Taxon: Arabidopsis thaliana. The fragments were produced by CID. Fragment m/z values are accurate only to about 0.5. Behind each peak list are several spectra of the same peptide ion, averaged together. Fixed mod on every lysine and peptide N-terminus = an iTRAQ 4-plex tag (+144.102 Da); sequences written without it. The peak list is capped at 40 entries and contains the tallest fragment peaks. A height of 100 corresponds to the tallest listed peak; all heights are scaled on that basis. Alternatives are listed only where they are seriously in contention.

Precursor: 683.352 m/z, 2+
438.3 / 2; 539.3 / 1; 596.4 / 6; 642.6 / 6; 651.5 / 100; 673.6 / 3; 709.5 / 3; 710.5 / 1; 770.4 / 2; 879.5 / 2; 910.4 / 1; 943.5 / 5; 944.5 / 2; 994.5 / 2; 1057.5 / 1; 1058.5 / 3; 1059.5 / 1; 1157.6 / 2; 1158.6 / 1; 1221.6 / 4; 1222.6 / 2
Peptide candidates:
1. YDSM[Oxidation]LGTFK 0.90
Matched intensity: 19%; Cleavages seen: 6 of 8
Peak identities:
y4 596.4
y7 943.5
y5 709.5
y8 1058.5
b5 770.4
y2 438.3
y7 M+1 944.5
y3 539.3
y5 M+1 710.5
b7-H2O 910.4
y8 M+1 1059.5
b8-H2O 1057.5